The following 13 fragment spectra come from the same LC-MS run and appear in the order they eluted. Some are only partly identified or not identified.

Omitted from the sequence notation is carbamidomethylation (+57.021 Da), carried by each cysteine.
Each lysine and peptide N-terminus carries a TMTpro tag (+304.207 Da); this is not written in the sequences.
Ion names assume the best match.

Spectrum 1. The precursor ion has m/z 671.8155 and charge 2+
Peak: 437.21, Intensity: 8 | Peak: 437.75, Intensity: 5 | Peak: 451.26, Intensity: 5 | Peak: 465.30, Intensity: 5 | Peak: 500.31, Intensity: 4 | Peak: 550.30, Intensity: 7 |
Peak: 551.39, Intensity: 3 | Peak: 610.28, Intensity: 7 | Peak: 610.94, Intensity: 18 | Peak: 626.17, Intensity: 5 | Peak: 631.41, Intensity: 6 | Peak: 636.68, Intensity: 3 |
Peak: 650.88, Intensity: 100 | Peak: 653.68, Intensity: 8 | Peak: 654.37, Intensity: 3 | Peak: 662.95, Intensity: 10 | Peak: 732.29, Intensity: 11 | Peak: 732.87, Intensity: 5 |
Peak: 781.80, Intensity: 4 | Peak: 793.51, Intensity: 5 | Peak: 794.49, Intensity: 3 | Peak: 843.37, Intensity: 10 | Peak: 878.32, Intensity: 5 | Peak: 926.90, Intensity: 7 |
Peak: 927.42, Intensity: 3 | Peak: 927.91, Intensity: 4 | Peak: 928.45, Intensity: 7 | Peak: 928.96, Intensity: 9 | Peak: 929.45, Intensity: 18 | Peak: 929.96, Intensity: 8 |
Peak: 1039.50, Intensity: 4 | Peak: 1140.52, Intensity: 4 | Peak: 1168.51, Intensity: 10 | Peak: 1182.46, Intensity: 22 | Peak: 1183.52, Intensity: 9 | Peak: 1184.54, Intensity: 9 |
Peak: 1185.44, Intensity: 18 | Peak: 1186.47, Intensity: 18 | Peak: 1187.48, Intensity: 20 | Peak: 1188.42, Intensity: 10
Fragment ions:
a1	437.21
b1	465.30
y4	500.31
p-H2O^2	662.95
b4	843.37
y7	878.32
b6	1039.50
a7	1140.52
b7	1168.51
Match: CMSCPVER (0.90)
Molecular formula: C47[13C]7H92N14[15N]2O17S3
Source protein: Arginine deiminase (arcA, A0A291QI64)

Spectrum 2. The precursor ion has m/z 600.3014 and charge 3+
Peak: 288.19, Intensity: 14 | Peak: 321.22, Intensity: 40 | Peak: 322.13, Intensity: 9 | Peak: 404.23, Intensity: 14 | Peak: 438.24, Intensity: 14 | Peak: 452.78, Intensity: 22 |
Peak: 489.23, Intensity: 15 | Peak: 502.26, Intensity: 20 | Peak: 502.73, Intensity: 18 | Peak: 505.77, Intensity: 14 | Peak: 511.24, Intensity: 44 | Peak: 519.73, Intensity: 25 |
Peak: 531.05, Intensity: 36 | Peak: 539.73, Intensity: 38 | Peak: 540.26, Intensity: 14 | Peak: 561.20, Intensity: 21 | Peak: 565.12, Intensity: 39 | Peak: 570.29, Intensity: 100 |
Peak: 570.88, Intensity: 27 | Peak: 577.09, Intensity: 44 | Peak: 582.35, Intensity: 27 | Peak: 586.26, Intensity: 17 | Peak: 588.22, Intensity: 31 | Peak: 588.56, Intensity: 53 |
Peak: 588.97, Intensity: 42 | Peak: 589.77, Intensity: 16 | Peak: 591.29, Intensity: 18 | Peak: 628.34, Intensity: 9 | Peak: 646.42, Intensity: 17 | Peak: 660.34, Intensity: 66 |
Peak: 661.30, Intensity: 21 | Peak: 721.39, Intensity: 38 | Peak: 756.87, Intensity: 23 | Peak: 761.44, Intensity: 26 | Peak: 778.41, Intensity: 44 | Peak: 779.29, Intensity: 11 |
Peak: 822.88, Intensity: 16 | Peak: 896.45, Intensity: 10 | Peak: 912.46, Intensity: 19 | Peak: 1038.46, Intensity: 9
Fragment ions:
y2	288.19
y5	489.23
y10^2	511.24
b7^2	519.73
y11^2	539.73
b8^2	570.29
y6-NH3	586.26
y7	660.34
y7 M+1	661.30
b4	721.39
y8	761.44
b5	778.41
b5 M+1	779.29
b7	1038.46
Match: EGTEGPYTGNGGSIR (0.85) or EGTEGPYTGNGGSLR (0.05)
Molecular formula: C69[13C]7H120N20[15N]2O28
Source protein: 3-isopropylmalate dehydrogenase (leuB, A0A291QGM3)

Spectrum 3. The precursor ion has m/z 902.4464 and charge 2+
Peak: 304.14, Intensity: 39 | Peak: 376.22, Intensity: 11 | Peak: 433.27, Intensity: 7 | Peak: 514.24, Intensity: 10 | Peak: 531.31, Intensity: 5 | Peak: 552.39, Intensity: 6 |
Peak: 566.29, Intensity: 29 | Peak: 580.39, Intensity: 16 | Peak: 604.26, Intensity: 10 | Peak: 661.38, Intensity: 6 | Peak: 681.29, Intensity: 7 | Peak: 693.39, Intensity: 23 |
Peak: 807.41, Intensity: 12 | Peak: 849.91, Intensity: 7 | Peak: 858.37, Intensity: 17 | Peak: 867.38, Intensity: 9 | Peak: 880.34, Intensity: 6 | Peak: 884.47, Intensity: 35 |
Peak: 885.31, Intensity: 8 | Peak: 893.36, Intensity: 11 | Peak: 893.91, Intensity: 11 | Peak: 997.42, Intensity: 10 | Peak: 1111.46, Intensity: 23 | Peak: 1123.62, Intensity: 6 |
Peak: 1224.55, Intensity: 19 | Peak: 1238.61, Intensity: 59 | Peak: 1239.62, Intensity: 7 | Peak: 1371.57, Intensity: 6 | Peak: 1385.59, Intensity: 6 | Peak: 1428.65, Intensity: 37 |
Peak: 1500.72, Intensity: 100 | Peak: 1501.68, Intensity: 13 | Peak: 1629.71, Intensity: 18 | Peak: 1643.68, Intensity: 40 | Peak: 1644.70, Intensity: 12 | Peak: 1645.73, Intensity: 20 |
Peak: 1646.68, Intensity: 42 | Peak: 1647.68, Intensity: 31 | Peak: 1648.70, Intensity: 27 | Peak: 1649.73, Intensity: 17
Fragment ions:
y2	304.14
b1	376.22
b2	433.27
a3	552.39
y4	566.29
b3	580.39
y10-H2O^2 or y10-NH3^2	604.26
y5	681.29
b4	693.39
b5	807.41
y8	997.42
y9	1111.46
b8	1123.62
y10	1224.55
b9	1238.61
b9 M+1	1239.62
y11	1371.57
b10	1385.59
y12	1428.65
b11	1500.72
b11 M+1	1501.68
b12	1629.71
Match: AGFINSTQDFDER (0.99)
Molecular formula: C72[13C]7H119N19[15N]2O27
Source protein: DNA helicase RecQ (KY5_4721, A0A291QDG1)

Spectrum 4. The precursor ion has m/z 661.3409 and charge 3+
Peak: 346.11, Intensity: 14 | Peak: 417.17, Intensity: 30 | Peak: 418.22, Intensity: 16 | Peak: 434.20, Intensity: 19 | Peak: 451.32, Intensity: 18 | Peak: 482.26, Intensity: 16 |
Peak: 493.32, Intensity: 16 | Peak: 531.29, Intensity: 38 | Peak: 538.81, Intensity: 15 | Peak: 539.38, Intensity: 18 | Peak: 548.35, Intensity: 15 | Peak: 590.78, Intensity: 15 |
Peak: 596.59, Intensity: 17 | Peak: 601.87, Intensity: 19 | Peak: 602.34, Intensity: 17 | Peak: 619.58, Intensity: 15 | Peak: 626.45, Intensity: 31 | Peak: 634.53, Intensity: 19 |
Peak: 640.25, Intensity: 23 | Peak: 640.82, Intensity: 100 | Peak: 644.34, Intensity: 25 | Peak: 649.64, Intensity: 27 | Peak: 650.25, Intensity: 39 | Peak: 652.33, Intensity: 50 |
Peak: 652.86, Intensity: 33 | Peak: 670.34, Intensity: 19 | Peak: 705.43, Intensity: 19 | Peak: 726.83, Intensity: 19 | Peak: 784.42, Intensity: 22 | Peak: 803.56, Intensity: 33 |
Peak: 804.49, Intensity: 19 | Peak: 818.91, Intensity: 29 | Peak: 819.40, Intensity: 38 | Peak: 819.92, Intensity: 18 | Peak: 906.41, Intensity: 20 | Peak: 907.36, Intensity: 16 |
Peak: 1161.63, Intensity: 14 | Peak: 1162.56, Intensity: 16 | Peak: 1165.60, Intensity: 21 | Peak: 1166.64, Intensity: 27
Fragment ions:
y3	346.11
y4	417.17
y5	531.29
b7^2	538.81
b8^2	596.59
y11^2	640.25
y6	644.34
b10^2	726.83
b5	803.56
b5 M+1	804.49
b12^2	819.40
y8	906.41
Match: IATNVCLDM(ox)LNAGNR (0.99)
Molecular formula: C75[13C]7H141N23[15N]2O27S2
Source protein: RNA polymerase sigma-70 factor (KY5_5026c, A0A291QEY7)

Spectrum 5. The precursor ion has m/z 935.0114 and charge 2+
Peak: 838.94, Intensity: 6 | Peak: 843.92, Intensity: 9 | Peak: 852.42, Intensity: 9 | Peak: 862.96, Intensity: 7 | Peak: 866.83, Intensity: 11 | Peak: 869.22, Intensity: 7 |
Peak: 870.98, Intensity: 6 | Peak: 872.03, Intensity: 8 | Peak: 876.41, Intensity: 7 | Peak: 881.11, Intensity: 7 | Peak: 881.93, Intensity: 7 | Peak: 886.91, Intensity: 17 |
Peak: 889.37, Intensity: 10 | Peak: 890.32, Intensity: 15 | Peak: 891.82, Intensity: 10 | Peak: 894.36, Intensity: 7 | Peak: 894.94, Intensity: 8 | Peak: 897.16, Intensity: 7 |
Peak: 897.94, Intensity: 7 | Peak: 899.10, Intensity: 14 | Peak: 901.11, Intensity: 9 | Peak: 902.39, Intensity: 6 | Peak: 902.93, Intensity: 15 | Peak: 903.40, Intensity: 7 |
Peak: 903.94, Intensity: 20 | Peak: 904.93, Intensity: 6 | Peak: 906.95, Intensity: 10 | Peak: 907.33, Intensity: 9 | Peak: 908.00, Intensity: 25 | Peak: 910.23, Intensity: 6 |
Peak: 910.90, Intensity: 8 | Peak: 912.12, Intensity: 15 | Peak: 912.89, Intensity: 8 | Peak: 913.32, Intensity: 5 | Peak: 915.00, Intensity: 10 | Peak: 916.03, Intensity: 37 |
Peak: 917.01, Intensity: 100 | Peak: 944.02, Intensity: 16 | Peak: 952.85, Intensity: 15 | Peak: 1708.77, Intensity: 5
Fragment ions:
y10	889.37
Match: SFTLLNASGGNAGTVR (0.60)

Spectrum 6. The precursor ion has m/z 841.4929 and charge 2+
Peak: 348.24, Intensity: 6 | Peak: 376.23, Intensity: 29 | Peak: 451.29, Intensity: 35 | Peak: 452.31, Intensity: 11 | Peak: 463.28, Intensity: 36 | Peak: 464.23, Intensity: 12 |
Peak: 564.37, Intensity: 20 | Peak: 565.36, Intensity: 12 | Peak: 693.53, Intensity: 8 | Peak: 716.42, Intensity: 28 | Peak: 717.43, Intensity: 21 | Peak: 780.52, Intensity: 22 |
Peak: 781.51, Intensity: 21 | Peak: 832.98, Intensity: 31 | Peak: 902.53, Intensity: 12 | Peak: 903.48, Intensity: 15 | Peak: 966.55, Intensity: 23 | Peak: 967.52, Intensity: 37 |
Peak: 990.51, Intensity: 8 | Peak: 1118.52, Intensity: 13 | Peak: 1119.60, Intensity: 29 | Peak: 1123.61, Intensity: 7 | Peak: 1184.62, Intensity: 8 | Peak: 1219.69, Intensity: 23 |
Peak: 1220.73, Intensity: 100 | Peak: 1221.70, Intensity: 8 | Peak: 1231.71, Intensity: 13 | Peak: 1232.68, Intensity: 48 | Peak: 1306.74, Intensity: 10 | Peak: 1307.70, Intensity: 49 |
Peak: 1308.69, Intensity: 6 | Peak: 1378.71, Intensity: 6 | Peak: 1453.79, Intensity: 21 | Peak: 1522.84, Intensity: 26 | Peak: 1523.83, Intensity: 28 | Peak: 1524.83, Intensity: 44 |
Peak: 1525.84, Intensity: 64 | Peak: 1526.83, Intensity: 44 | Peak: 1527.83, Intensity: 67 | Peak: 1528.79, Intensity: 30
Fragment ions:
a1	348.24
b1	376.23
y1	451.29
y1 M+1	452.31
b2	463.28
b2 M+1	464.23
y2	564.37
y3	693.53
b5	716.42
y4	780.52
b6	902.53
y5	966.55
b8	1118.52
y8	1219.69
b9	1231.71
y9	1306.74
Match: ASPGVWSEIK (0.99)
Molecular formula: C65[13C]14H126N14[15N]4O21
Source protein: ThiJ/PfpI family protein (KY5_7926c, A0A291QN69)

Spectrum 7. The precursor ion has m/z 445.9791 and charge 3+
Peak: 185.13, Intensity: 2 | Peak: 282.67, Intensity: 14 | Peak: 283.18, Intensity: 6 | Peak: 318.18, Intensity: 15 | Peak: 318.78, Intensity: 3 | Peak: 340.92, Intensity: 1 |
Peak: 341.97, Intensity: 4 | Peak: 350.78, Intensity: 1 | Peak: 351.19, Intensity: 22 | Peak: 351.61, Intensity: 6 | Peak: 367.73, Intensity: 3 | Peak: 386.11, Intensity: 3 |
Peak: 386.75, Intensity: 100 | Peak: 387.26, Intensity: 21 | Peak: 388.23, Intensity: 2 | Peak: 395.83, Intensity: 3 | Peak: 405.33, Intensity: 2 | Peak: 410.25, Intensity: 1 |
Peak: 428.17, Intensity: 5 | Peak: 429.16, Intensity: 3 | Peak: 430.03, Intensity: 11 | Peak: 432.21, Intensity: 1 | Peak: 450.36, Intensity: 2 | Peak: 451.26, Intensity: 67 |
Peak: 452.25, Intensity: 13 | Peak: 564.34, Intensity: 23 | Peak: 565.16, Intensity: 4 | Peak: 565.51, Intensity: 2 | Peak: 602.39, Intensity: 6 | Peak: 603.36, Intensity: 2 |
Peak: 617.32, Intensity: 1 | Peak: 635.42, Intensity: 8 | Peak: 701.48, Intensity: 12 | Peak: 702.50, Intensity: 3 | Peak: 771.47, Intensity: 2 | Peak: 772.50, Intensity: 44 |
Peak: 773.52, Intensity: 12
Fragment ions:
y2^2	282.67
y3^2	318.18
b4^2	351.19
y4^2	367.73
b5^2	386.75
y1	451.26
y1 M+1	452.25
y2	564.34
y2 M+1	565.16
b3	602.39
b3 M+1	603.36
y3	635.42
b4	701.48
b4 M+1	702.50
b5	772.50
b5 M+1	773.52
Match: ALLVAIK (0.99)
Molecular formula: C51[13C]14H116N10[15N]4O14
Source protein: Dihydrolipoamide acetyltransferase component of pyruvate dehydrogenase complex (KY5_4135, A0A291QCG1)

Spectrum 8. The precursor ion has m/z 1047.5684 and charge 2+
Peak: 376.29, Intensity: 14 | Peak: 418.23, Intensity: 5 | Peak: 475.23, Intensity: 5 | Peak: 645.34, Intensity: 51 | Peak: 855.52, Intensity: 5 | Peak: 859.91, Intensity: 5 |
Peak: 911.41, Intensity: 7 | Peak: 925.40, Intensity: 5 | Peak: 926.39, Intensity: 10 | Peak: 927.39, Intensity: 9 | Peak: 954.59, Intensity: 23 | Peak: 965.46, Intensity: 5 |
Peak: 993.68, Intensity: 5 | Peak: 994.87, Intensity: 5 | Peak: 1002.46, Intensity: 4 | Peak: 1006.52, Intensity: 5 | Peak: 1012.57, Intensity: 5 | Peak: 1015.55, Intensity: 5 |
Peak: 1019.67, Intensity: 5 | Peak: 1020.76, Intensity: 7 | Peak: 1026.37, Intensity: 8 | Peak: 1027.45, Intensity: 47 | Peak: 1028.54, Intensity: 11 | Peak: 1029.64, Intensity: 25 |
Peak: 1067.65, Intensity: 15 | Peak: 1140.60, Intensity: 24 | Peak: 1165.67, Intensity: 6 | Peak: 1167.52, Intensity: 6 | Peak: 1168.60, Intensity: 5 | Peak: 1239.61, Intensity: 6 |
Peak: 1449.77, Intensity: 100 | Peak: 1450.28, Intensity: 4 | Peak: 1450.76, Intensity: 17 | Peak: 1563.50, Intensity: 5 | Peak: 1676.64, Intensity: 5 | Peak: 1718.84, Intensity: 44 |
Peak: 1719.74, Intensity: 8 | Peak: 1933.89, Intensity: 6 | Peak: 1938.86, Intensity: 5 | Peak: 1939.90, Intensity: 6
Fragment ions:
b1	376.29
y5	475.23
b4	645.34
b6	855.52
y17^2	859.91
b7	954.59
y10	1027.45
y10 M+1	1028.54
b8	1067.65
y11	1140.60
y12	1239.61
y14	1449.77
y17	1718.84
y17 M+1	1719.74
Match: APGDPLVLPGPWDAASAR (0.90)
Molecular formula: C89[13C]7H149N23[15N]2O27
Source protein: Putative carboxyvinyl-carboxyphosphonate phosphorylmutase (KY5_4925c, A0A291QER4)

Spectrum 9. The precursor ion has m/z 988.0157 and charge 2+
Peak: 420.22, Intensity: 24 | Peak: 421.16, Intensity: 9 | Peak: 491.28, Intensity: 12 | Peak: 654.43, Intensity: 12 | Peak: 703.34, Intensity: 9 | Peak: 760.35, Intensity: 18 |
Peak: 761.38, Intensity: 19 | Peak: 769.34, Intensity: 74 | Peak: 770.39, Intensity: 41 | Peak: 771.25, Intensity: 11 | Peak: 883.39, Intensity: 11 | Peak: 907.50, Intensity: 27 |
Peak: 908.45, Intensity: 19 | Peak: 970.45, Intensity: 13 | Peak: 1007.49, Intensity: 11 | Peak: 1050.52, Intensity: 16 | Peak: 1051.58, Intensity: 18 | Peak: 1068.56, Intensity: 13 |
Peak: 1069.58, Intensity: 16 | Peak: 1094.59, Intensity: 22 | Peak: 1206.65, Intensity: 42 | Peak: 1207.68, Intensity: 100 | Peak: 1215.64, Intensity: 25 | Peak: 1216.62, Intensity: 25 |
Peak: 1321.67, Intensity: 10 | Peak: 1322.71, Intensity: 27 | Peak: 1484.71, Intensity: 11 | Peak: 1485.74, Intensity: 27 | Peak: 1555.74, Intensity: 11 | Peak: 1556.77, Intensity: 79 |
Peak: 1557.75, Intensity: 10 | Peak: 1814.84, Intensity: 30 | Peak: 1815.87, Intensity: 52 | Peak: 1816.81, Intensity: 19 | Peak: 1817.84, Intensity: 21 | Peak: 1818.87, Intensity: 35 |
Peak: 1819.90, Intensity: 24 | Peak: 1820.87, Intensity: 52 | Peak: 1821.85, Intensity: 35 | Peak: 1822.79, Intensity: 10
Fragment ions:
b1	420.22
b1 M+1	421.16
b2	491.28
b3	654.43
y6	703.34
y7	760.35
b4	769.34
b4 M+1	770.39
y8	907.50
y8 M+1	908.45
b7-H2O	1050.52
b7	1068.56
y11	1206.65
b8	1215.64
y12	1321.67
y13	1484.71
y14	1555.74
Match: DAYDLSVFGPNGFLR (0.99)
Molecular formula: C85[13C]7H136N20[15N]2O26
Source protein: phospholipase C (KY5_7016, A0A291QKM9)

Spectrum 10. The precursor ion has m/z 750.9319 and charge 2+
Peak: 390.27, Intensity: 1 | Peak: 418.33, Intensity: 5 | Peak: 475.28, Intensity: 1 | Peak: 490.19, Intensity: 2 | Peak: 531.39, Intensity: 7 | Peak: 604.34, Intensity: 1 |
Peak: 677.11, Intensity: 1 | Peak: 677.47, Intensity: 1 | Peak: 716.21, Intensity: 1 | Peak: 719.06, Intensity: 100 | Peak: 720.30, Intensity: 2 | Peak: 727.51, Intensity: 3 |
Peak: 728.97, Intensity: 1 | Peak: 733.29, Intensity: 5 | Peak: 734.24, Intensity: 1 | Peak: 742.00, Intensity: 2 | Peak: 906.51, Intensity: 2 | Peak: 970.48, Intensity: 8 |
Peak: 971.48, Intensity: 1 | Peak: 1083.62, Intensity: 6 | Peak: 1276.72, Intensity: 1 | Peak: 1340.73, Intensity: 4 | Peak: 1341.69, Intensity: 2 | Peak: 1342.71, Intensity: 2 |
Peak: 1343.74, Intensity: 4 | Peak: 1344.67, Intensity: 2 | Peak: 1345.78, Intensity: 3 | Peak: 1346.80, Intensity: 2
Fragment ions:
a1	390.27
b1	418.33
b2	531.39
b4	727.51
p-H2O^2	742.00
y8	970.48
y8 M+1	971.48
y9	1083.62
Match: LLPVFTGM(ox)FR (0.90)
Molecular formula: C65[13C]7H114N14[15N]2O16S
Source protein: 4-hydroxy-tetrahydrodipicolinate synthase (dapA, A0A291QGG1)

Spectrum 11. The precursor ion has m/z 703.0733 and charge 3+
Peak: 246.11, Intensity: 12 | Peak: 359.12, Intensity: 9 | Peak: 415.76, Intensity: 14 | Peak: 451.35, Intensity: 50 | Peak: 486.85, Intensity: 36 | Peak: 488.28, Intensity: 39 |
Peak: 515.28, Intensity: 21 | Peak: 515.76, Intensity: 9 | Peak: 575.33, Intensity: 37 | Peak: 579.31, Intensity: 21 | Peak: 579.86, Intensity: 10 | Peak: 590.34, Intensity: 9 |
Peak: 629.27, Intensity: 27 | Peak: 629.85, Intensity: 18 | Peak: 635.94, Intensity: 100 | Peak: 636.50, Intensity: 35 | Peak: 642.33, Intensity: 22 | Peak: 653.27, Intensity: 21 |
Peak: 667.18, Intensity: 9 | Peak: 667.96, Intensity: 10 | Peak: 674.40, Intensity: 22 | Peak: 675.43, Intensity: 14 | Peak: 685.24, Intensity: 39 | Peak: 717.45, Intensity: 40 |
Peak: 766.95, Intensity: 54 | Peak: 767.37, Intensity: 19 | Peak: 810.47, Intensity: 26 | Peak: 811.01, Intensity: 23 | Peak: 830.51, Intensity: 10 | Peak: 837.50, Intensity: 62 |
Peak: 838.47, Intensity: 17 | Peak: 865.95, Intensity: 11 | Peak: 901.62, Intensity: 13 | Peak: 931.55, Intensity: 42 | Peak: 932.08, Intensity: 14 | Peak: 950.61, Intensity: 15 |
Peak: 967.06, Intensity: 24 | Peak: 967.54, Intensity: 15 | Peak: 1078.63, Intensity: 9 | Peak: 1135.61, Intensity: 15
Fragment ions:
y2	246.11
y3	359.12
b5^2	415.76
b6^2	451.35
b7^2	486.85
y4	488.28
b8^2	515.28
y5	575.33
b9^2	579.31
b10^2	635.94
y6	674.40
b4 or b11^2	717.45
b12^2	766.95
b13^2	810.47
b5	830.51
y7	837.50
y7 M+1	838.47
b6	901.62
b15^2	931.55
y8	950.61
b16^2	967.06
y9	1078.63
y10	1135.61
Match: IIGELAAGQLYVSELAR (0.99)
Molecular formula: C89[13C]7H160N22[15N]2O28
Source protein: Transcriptional regulator, ArsR family (KY5_6026c, A0A291QHT7)

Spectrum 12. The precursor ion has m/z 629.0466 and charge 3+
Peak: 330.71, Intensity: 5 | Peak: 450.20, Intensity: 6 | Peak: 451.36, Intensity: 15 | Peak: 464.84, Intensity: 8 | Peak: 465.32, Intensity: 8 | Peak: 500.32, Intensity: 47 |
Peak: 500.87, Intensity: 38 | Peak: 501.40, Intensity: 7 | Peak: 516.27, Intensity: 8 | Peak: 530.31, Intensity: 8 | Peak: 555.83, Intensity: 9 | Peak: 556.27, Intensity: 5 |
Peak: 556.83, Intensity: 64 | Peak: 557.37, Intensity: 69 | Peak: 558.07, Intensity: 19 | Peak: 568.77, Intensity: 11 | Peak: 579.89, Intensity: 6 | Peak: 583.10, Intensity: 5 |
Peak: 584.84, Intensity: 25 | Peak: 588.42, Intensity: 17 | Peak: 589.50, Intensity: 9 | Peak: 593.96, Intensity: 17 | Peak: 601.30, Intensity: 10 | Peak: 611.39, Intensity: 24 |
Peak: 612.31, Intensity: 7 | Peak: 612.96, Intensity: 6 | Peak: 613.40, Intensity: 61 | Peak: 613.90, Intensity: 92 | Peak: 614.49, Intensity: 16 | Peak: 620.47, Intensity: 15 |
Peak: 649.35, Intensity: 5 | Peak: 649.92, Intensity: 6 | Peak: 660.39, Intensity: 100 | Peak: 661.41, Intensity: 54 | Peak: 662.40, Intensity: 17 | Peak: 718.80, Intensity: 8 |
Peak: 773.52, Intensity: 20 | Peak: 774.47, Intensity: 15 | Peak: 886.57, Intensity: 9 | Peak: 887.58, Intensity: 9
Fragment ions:
y6^2	330.71
y4	450.20
b7^2	500.32
b8^2	556.83
b3	588.42
b3 M+1	589.50
y11^2	601.30
b9^2	613.40
y12^2	649.35
y6	660.39
y6 M+1	661.41
b11^2	718.80
y7	773.52
y8	886.57
Match: LGLPQDALIPLFAGR (0.90)
Molecular formula: C82[13C]7H146N20[15N]2O22
Source protein: D-inositol-3-phosphate glycosyltransferase (mshA, A0A291QBA6)

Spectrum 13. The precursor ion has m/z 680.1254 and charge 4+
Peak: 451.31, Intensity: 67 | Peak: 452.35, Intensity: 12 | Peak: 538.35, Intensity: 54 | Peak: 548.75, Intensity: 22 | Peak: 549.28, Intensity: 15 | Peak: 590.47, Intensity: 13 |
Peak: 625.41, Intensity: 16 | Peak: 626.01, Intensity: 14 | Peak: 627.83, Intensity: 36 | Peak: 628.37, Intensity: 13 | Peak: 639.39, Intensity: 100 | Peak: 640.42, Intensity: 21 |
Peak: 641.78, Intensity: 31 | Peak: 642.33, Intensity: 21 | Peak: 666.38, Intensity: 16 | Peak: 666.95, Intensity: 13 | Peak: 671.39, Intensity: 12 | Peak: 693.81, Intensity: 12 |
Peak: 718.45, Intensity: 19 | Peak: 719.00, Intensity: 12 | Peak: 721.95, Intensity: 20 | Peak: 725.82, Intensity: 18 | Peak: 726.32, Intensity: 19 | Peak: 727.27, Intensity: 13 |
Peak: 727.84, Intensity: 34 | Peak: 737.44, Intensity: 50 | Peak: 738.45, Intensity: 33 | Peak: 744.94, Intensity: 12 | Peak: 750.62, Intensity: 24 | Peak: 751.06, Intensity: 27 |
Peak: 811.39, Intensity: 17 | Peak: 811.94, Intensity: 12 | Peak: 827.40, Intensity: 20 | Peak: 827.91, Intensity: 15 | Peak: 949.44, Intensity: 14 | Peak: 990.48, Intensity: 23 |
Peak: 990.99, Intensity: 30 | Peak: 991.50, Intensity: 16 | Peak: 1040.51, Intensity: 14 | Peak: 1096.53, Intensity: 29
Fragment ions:
y1	451.31
y1 M+1	452.35
y2	538.35
b3	590.47
y9^2	625.41
y3	639.39
y3 M+1	640.42
b8^2	641.78
y11^2	718.45
b10-H2O^2	725.82
b4	737.44
y4	738.45
y12^2	811.39
b12^2	827.40
b6	949.44
b15^2	990.48
b16^2	1040.51
b7	1096.53
Match: GVEFPDFWSVNAVNIVTSK (0.99)
Molecular formula: C114[13C]14H195N25[15N]4O35

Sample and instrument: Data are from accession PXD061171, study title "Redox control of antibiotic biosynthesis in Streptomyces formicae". Sample origin: Streptomyces formicae. Sample details: material: whole-cell biomass; medium: SFM agar; time: 5 days growth. Enzyme used for proteolysis: trypsin. The spectra come from Orbitrap Eclipse, and fragmentation was by CID. The fragment scans are low resolution (about ±0.5 m/z).